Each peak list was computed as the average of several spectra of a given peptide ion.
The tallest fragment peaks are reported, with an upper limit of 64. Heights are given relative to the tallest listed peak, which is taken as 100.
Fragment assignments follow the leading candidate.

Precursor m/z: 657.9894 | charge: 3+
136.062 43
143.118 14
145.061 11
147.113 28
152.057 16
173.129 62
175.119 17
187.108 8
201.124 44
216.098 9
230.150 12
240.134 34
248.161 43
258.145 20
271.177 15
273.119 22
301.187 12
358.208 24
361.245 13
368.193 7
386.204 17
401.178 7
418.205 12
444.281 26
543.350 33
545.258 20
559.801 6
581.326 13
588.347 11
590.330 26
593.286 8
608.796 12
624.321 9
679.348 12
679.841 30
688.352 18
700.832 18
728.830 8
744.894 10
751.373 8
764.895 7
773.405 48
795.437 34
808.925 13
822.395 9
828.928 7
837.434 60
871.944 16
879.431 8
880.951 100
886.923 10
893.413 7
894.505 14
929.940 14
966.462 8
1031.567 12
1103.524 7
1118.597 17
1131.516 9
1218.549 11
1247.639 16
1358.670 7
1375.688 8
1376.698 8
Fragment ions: y1 = 147.113, y2 = 248.161, y3 = 361.245, y7 = 893.413, y10^2 = 608.796, y14^2 = 822.395, y17^2 = 929.940, b2 = 201.124, b3 = 258.145, b5 = 386.204, y4-H2O = 444.281, y5-H2O = 543.350, y12-NH3^2 = 728.830, b3-H2O = 240.134, b5-H2O = 368.193, a2 = 173.129, a3 = 230.150, a5 = 358.208, internal-SGA = 216.098, internal-SGAG = 273.119
Suggested sequence: ISGAGIQESHVH(+79.97)DVTITK [secure, 99%]
Modified residues: phosphorylation on H12; Monoisotopic mass: 1970.9463 Da; Matched intensity: 37%; Protein match: Inosine-5'-monophosphate dehydrogenase (guaB, P0ADG7); Protein positions: 462-479; Residues the ladder does not order: I6-E8, S9-V11, H12-T15

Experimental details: Taxonomy: Escherichia coli. Note that fragmentation was by HCD.